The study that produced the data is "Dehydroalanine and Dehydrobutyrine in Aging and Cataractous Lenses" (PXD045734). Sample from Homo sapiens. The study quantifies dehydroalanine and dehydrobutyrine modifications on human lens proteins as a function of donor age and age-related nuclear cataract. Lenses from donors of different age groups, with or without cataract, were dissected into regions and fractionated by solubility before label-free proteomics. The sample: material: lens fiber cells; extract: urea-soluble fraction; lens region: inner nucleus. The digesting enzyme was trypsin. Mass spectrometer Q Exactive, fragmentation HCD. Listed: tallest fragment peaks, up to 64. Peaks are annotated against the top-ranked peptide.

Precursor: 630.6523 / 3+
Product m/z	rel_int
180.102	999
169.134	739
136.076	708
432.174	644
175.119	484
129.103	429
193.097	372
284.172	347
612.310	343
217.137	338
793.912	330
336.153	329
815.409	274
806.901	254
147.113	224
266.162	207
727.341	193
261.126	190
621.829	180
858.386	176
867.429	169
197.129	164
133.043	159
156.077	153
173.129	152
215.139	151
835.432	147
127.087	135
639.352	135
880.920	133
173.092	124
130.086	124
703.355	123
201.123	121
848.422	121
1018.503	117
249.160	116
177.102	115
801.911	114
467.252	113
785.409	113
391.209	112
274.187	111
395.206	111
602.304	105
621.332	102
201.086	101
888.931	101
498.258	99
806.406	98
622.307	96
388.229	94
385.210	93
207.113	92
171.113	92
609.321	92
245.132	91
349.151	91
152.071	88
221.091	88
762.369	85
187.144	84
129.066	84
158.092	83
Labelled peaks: 129.103 is y1-H2O; 130.086 is y1-NH3; 147.113 is y1; 197.129 is b2-CH4SO; 207.113 is y3^2; 261.126 is b2; 266.162 is y2-H2O; 284.172 is y2; 395.206 is y3-H2O; 609.321 is precursor-CH4SO^3; 612.310 is y5; 727.341 is y6; 806.406 is y13-H2O^2; 806.901 is y13-NH3^2; 815.409 is y13^2; 858.386 is y7; 888.931 is y14^2
First choice: LM[Oxidation]SFRPIK[Carbamyl]MDAQEHK (prob. 80%); else other (prob. 20%)
Neutral mass: 1888.935 Da